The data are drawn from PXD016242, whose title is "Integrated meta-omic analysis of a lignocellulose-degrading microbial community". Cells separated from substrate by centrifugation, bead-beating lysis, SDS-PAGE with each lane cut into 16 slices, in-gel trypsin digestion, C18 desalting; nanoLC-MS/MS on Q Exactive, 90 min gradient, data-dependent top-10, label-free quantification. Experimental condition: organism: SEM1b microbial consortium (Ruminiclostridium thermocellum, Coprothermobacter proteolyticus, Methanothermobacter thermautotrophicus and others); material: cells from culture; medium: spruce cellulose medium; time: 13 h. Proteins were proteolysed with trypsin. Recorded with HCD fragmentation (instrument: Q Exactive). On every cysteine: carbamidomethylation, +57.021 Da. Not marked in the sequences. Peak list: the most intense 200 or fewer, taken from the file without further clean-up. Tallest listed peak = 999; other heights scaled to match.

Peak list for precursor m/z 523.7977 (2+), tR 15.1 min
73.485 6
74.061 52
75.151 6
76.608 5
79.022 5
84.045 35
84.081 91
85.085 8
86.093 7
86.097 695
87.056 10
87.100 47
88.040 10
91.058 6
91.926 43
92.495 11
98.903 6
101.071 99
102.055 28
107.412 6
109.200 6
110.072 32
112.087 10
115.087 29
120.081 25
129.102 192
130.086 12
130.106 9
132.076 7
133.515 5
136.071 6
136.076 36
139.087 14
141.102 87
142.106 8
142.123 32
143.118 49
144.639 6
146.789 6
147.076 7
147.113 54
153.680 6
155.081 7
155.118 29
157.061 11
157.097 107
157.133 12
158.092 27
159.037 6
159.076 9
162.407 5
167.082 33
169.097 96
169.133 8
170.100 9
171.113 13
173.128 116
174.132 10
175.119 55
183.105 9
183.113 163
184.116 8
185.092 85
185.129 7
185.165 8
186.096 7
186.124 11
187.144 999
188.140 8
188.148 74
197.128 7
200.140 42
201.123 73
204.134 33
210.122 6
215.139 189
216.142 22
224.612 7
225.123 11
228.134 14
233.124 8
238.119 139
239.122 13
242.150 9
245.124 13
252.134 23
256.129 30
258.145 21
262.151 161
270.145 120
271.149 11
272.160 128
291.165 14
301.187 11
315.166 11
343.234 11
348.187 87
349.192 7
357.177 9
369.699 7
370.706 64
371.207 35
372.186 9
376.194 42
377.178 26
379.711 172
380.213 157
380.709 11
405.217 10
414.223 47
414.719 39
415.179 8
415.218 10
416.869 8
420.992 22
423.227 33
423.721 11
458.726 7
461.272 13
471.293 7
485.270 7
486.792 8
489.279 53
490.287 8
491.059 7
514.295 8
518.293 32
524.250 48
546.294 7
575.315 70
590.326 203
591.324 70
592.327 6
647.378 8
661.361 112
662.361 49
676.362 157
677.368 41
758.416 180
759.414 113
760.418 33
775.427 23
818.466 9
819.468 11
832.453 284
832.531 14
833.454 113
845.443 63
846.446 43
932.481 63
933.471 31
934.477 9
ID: TIGVTGGIGSGK
Estimated confidence: secure
Molecular formula: C44H79N13O16
Intensity explained: 53%
Species: Acetivibrio thermocellus
Observed mass: 1045.581 Da
Marked peaks:
mz,ion
74.061,a1
84.081,Imm-K-NH3
85.085,Imm-K-NH3 M+1
86.097,Imm-L/I
87.100,Imm-L/I M+1
129.102,y1-H2O
130.086,y1-NH3
130.106,y1-H2O M+1
143.118,int(IG-CO)
147.113,y1
157.097,int(GV)
159.076,int(TG)
171.113,int(IG)
173.128,int(VT-CO)
174.132,int(VT-CO) M+1
183.113,int(VT-H2O)
184.116,int(VT-H2O) M+1
186.124,y2-H2O
187.144,a2
188.148,a2 M+1
197.128,b2-H2O
201.123,int(VT)
204.134,y2
215.139,b2
216.142,b2 M+1
228.134,int(GGI)
258.145,int(GVT)
272.160,b3
291.165,y3
315.166,int(GVTG)
348.187,y4
349.192,y4 M+1
461.272,y5
518.293,y6
575.315,y7
676.362,y8
677.368,y8 M+1
775.427,y9
832.453,y10
833.454,y10 M+1